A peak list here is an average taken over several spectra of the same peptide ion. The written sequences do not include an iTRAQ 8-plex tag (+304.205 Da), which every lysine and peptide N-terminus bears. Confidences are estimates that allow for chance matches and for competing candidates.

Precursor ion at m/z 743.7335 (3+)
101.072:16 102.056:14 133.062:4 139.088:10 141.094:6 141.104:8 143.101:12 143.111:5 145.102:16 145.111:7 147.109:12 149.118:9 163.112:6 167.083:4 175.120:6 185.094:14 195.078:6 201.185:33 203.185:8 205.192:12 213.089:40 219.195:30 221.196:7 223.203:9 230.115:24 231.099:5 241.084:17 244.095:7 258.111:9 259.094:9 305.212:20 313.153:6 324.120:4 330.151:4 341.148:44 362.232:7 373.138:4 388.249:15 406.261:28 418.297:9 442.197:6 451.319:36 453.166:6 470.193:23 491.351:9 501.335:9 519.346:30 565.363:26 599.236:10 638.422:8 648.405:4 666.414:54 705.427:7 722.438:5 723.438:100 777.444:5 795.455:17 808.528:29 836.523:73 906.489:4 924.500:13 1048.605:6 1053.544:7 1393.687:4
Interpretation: TLFGIPDQEEETNK (very high, 99%)
PTMs: only the fixed ones | Molecular formula: C84[13C]14H157N23[15N]2O33 | Share of listed intensity explained: 73% | Cleavages seen: 11 of 13 | Protein's organism: Escherichia coli
Annotation:
  101.072 imm(Q)
  102.056 imm(E)
  185.094 internal-PD-CO
  213.089 internal-PD
  230.115 internal-QE-CO
  231.099 internal-ET
  241.084 internal-EE-H2O
  244.095 internal-DQ
  258.111 internal-QE
  259.094 internal-EE
  305.212 cleaved tag
  341.148 internal-PDQ
  373.138 internal-DQE
  406.261 b1
  451.319 y1
  470.193 internal-PDQE
  491.351 a2
  501.335 b2-H2O
  519.346 b2
  565.363 y2
  599.236 internal-PDQEE
  638.422 a3
  648.405 b3-H2O
  666.414 b3
  705.427 b4-H2O
  723.438 b4
  777.444 y4-H2O
  795.455 y4
  808.528 a5
  836.523 b5
  906.489 y5-H2O
  924.500 y5
  1048.605 b7
  1053.544 y6
  1393.687 y9

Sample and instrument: Species: Escherichia coli. Precursors were fragmented using HCD.